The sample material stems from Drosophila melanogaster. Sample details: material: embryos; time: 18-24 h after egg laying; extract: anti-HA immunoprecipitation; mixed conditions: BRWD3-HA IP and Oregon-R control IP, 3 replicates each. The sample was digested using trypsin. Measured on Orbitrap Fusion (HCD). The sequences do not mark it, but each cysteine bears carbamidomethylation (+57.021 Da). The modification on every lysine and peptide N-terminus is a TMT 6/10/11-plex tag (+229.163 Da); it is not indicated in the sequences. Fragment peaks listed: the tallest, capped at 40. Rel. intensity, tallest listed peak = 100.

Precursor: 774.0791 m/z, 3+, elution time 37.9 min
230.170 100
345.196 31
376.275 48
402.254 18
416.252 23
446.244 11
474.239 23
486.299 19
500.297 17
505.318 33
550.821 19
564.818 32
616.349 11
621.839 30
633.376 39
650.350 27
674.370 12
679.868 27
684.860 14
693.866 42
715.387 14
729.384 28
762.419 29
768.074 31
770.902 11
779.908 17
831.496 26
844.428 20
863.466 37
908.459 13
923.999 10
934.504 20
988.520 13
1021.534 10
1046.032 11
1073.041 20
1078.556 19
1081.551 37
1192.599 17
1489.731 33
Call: DEKPAENGSATEQEK, 99%
Modifications: only the fixed ones
Elemental formula: C89[13C]12H165N22[15N]3O36
Theoretical neutral mass: 2319.2163 Da
Explained intensity: 82%
Observed mass: 2319.215 Da
Residues the ladder does not order: P4-A5
Marked peaks:
mz,ion
376.275,y1
505.318,y2
633.376,y3
762.419,y4
863.466,y5
934.504,y6
1021.534,y7
1078.556,y8
1192.599,y9
1489.731,y12
923.999,y13++
988.520,y14++
345.196,b1
474.239,b2
831.496,b3
416.252,b3++
500.297,b5++
564.818,b6++
621.839,b7++
650.350,b8++
693.866,b9++
729.384,b10++
779.908,b11++
844.428,b12++
908.459,b13++
616.349,y3-NH3
684.860,b9-H2O++
770.902,b11-H2O++
446.244,a2
768.074,prec-H2O+++
230.170,whole tag